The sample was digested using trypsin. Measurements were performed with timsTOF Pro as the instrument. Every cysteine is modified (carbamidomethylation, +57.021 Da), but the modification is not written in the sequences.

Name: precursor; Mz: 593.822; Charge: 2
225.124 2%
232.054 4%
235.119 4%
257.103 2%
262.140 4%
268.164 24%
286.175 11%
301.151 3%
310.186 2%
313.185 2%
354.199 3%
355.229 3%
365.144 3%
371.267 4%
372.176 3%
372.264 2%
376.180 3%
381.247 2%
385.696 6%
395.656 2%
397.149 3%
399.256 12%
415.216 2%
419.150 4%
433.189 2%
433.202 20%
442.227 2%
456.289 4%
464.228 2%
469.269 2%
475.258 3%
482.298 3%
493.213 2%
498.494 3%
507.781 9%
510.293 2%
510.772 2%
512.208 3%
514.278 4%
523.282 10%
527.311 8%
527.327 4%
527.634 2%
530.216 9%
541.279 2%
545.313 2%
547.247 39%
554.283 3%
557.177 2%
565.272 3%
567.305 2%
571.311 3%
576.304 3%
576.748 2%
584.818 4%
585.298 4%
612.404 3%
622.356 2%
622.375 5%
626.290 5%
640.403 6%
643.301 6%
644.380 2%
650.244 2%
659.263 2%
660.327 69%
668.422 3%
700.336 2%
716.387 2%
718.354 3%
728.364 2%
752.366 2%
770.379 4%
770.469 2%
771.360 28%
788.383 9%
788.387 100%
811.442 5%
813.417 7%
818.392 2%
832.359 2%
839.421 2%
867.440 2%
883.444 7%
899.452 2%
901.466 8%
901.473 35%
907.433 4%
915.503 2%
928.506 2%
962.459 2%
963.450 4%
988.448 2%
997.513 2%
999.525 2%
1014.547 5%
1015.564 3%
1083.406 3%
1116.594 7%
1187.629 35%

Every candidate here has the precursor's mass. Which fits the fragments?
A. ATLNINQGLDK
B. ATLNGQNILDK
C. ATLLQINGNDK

C fits best. Matched b and y ions stand at 5 for A, 6 for B and 13 for C.

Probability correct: 99%
Labelled peaks: 262.140: y2; 376.180: y3; 433.202: y4; 547.247: y5; 660.327: y6; 788.387: y7; 901.473: y8; 1014.547: y9; 507.781: y9++; 286.175: b3; 399.256: b4; 527.311: b5; 640.403: b6; 530.216: y5-NH3; 643.301: y6-NH3; 770.379: y7-H2O; 771.360: y7-NH3; 385.696: y7-H2O++; 442.227: y8-H2O++; 997.513: y9-NH3; 268.164: b3-H2O; 381.247: b4-H2O; 510.293: b5-NH3; 371.267: a4; 612.404: a6; 584.818: precursor-H2O++